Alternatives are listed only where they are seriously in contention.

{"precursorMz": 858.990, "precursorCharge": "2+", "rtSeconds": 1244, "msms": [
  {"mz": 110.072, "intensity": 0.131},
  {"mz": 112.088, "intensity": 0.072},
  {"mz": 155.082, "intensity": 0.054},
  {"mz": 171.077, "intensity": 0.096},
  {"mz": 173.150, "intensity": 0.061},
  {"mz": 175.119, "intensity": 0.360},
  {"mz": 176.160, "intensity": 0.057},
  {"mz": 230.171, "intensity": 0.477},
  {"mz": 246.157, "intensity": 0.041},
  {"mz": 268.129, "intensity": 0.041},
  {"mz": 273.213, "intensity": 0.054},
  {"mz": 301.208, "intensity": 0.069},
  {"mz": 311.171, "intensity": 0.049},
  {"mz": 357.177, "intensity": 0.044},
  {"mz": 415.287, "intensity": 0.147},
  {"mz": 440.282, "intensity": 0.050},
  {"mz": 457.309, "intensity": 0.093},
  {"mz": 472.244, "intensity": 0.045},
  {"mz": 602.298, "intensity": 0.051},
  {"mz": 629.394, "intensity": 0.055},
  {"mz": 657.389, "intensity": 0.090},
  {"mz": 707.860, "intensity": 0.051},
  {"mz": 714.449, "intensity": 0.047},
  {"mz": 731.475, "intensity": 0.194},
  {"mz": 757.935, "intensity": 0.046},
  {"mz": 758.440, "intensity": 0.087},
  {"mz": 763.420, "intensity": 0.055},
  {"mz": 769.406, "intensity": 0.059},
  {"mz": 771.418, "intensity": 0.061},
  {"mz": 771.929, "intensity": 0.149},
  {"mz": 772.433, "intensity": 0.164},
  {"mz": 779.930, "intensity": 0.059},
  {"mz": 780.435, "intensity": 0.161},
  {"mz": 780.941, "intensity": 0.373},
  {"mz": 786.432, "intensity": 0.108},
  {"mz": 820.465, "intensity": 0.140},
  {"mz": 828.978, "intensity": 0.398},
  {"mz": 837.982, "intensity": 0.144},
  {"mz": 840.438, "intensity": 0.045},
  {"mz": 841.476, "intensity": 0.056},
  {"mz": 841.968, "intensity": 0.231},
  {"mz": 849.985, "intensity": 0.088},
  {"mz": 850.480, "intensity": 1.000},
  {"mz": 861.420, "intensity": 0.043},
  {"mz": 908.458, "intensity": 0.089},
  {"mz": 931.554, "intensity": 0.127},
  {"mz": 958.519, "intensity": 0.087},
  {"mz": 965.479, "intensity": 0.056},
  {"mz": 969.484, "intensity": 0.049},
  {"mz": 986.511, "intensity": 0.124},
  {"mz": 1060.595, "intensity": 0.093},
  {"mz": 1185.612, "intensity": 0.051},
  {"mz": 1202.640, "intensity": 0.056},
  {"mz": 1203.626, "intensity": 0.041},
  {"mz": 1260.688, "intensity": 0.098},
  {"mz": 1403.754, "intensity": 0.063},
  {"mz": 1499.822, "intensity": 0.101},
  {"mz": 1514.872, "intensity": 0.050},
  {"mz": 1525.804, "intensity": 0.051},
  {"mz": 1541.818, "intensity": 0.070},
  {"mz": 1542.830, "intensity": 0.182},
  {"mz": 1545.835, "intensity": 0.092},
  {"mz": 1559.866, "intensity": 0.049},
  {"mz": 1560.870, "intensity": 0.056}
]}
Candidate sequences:
1. (tmt)-ARAEEAEAQK(tmt)R	probable, 90%
Modifications: a TMT 6/10/11-plex tag on the N-terminus and a TMT 6/10/11-plex tag on K10
Chemical formula: C66[13C]8H127N21[15N]2O23
Intensity explained: 53%
Cleavages seen: 7 of 10
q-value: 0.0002
Source protein: Plectin (Plec, Q9QXS1)
Protein positions: 1625-1635
Organism: Mus musculus
Observed mass: 1715.965 Da
Fragment matches:
175.12,y1
731.48,y4
931.55,y6
1060.60,y7
1260.69,y9
301.21,b1
457.31,b2
657.39,b4
786.43,b5
986.51,b7
1185.61,b9
771.93,b10^2
714.45,y4-NH3
440.28,b2-NH3
769.41,b5-NH3
840.44,b6-NH3
969.48,b7-NH3
763.42,b10-NH3^2
273.21,a1
629.39,a4
758.44,a5
958.52,a7
849.99,parent-H2O^2
850.48,parent-NH3^2
112.09,immonium R-NH3
230.17,intact tag
772.43,b10^2 M+1

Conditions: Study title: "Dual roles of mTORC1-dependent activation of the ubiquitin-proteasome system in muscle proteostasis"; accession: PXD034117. The material is from Mus musculus. Recorded for this sample: material: skeletal muscle. Proteolytic enzyme: trypsin. Instrument of acquisition: Q Exactive HF.